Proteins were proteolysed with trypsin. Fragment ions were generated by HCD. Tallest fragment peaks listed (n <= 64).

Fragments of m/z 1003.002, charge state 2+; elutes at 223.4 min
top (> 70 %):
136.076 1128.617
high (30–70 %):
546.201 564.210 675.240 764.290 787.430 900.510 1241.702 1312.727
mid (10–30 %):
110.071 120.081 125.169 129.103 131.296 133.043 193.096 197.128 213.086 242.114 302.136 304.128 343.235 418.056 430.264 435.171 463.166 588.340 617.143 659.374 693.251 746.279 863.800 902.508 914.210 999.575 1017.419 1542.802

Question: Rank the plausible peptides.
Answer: [Gln->pyro-Glu]-QMGYTEAIEVIQAASSPVK
Posterior probability: 99%

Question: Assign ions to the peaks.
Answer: 1128.617 = y11; 136.076 = immonium Y; 675.240 = b6-H2O; 900.510 = y9; 546.201 = b5-H2O; 564.210 = b5; 787.430 = y8; 1241.702 = y12; 764.290 = b7; 1312.727 = y13; 435.171 = a4; 693.251 = b6; 343.235 = y3; 430.264 = y4; 999.575 = y10; 302.136 = int. TEA; 659.374 = y7; 463.166 = b4; 746.279 = b7-H2O; 129.103 = y1-H2O; 588.340 = y6; 197.128 = int. PV